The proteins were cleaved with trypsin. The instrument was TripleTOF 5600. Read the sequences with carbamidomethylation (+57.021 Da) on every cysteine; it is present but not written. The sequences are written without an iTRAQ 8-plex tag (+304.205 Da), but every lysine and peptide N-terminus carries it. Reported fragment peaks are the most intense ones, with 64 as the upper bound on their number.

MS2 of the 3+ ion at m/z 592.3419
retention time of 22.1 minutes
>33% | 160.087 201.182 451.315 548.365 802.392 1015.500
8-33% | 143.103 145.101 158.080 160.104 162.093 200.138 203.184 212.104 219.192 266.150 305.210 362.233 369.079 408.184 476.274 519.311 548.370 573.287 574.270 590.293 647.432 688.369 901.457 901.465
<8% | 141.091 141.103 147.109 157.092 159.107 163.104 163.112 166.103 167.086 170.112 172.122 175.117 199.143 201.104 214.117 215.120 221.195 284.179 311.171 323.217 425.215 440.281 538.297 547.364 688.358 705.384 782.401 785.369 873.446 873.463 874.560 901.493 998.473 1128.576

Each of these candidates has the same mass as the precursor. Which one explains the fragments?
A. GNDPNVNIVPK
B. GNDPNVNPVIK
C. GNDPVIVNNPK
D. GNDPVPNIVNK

The peptide is GNDPNVNIVPK (A). How many b and y ions match? 11 for A, 8 for B, 5 for C and 4 for D.

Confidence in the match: very strong
What each peak is: y1 = 451.32; y2 = 548.37; y3 = 647.43; y5 = 874.56; b1 = 362.23; b2 = 476.27; b4 = 688.36; b5 = 802.39; b6 = 901.47; b7 = 1015.50; b8 = 1128.58; b3-H2O = 573.29; b3-NH3 = 574.27; b5-NH3 = 785.37; b7-NH3 = 998.47; a6 = 873.46; PNV internal = 311.17; PNVNI internal = 538.30; cleaved tag = 305.21